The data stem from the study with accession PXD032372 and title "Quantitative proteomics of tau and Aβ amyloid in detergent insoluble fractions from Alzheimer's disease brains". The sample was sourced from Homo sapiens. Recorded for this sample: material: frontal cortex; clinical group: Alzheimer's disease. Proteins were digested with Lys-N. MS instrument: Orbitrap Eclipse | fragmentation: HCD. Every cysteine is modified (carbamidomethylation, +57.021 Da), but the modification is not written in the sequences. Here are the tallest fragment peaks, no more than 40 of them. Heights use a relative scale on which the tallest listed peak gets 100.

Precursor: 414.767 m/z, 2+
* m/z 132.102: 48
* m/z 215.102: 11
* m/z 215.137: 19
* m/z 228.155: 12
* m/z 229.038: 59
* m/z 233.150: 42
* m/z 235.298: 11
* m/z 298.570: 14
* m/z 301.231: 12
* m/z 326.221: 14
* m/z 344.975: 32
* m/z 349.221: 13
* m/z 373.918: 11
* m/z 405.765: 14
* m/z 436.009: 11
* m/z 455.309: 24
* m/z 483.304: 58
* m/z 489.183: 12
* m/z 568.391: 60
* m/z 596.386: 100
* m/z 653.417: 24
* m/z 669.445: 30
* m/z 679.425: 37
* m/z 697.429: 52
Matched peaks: y1 at 132.10; y2-H2O at 215.14; y2 at 233.15; b7(2+) at 349.22; precursor-H2O(2+) at 405.77; a5 at 455.31; b5 at 483.30; a6 at 568.39; b6 at 596.39; b7-H2O at 679.43; b7 at 697.43
Best candidate: GGRVLITL
Reliability: 70%
Other possibilities: another sequence or form - 30%